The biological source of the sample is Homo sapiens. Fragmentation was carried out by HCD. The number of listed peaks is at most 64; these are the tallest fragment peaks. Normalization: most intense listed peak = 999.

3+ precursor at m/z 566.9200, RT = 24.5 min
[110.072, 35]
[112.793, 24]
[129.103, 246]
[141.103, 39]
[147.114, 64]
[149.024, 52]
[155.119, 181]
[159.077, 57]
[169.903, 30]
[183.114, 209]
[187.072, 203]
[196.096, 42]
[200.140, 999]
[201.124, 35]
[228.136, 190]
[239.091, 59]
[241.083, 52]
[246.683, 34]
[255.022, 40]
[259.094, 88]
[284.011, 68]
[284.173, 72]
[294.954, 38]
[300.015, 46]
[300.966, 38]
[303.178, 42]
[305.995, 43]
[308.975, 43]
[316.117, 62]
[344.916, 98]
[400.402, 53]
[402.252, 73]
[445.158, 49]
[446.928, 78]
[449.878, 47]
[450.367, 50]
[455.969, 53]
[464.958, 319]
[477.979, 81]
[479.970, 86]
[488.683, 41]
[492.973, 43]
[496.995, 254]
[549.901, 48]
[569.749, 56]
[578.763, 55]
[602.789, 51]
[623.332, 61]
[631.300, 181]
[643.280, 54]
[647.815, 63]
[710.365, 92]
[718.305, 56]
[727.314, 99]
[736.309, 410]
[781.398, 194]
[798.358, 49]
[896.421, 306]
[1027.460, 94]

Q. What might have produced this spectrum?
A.
- NIGEEEMDASTTHHK	0.99

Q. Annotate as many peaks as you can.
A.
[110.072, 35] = immonium H
[112.793, 24] = unknown
[129.103, 246] = y1-H2O
[141.103, 39] = unknown
[147.114, 64] = y1
[149.024, 52] = unknown
[155.119, 181] = unknown
[159.077, 57] = int. AS
[169.903, 30] = unknown
[183.114, 209] = unknown
[187.072, 203] = int. GE
[196.096, 42] = unknown
[200.140, 999] = a2
[201.124, 35] = unknown
[228.136, 190] = b2
[239.091, 59] = unknown
[241.083, 52] = int. EE-H2O
[246.683, 34] = unknown
[255.022, 40] = unknown
[259.094, 88] = int. EE
[284.011, 68] = unknown
[284.173, 72] = y2
[294.954, 38] = unknown
[300.015, 46] = unknown
[300.966, 38] = unknown
[303.178, 42] = unknown
[305.995, 43] = unknown
[308.975, 43] = unknown
[316.117, 62] = int. GEE
[344.916, 98] = unknown
[400.402, 53] = unknown
[402.252, 73] = unknown
[445.158, 49] = int. GEEE
[446.928, 78] = unknown
[449.878, 47] = unknown
[450.367, 50] = unknown
[455.969, 53] = unknown
[464.958, 319] = unknown
[477.979, 81] = unknown
[479.970, 86] = unknown
[488.683, 41] = unknown
[492.973, 43] = unknown
[496.995, 254] = unknown
[549.901, 48] = unknown
[569.749, 56] = y10-H2O^2
[578.763, 55] = y10^2
[602.789, 51] = unknown
[623.332, 61] = y5
[631.300, 181] = unknown
[643.280, 54] = y11^2
[647.815, 63] = unknown
[710.365, 92] = y6
[718.305, 56] = unknown
[727.314, 99] = y13-H2O^2
[736.309, 410] = y13^2
[781.398, 194] = y7
[798.358, 49] = unknown
[896.421, 306] = y8
[1027.460, 94] = y9

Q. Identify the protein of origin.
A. RAC-gamma serine/threonine-protein kinase (AKT3, Q9Y243), residues 127 to 141.